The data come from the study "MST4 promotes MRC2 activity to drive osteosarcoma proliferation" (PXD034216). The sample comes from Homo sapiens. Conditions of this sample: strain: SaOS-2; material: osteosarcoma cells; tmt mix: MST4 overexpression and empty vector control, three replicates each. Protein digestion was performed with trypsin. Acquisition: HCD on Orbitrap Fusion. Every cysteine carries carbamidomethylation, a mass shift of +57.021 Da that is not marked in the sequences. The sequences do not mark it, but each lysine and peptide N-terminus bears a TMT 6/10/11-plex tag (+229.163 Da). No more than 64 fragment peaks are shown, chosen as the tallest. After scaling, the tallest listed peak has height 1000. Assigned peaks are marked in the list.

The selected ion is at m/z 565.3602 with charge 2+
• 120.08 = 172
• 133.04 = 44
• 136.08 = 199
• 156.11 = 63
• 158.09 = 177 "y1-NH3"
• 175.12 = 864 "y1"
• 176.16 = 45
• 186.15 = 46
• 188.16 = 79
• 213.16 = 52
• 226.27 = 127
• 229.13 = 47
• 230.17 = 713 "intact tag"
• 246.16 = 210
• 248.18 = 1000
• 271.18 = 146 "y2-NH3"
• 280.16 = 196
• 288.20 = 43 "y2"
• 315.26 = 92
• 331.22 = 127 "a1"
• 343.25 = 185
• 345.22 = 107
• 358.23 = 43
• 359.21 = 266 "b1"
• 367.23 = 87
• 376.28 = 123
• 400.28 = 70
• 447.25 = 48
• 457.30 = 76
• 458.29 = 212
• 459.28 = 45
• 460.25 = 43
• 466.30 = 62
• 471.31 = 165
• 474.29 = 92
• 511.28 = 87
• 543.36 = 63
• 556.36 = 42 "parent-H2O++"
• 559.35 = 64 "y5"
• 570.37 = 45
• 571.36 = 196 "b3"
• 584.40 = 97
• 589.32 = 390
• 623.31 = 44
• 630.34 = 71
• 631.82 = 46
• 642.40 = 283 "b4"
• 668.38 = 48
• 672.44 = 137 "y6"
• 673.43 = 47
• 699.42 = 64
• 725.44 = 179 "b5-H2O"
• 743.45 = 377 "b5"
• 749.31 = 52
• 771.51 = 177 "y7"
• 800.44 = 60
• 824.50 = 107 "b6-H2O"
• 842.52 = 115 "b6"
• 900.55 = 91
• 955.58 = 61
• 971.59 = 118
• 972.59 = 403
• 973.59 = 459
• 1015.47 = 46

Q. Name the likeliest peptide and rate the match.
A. {"EVIATVIR": "secure"}

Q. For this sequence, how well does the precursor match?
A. The expected m/z is 565.3608, making the error -1.0 ppm.